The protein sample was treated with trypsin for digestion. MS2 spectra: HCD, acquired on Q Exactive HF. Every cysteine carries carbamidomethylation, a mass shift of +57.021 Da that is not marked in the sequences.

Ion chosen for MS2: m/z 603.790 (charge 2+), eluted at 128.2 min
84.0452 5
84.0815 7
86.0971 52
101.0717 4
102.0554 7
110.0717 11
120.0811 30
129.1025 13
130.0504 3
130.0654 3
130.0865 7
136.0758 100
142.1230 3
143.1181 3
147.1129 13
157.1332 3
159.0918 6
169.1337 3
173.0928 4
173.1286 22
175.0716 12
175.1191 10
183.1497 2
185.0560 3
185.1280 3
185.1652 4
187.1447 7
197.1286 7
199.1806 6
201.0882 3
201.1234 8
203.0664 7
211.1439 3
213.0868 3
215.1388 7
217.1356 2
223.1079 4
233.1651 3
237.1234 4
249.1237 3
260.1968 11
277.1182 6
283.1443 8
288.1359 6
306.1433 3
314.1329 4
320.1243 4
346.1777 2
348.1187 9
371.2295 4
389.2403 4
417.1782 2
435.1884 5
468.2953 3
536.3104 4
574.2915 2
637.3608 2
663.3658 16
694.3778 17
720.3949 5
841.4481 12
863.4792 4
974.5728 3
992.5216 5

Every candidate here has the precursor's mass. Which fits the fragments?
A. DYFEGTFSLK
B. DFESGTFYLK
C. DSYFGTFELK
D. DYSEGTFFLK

Option: C; peptide: DSYFGTFELK. Count of matched b and y ions: 2 for A, 2 for B, 8 for C and 3 for D.

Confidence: 99%
Matched peaks: 147.11 (y1+), 260.20 (y2+), 389.24 (y3+), 536.31 (y4+), 637.36 (y5+), 694.38 (y6+), 841.45 (y7+), 203.07 (b2+), 129.10 (y1-H2O+), 130.09 (y1-NH3+), 371.23 (y3-H2O+), 185.06 (b2-H2O+), 348.12 (b3-H2O+), 175.07 (a2+), 249.12 (internal TF), 277.12 (internal FE), 288.14 (internal FGT-H2O), 306.14 (internal FGT), 435.19 (internal GTFE), 84.05 (E-H2O immonium), 84.08 (K-NH3 immonium), 86.10 (L/I immonium), 102.06 (E immonium), 120.08 (F immonium), 136.08 (Y immonium)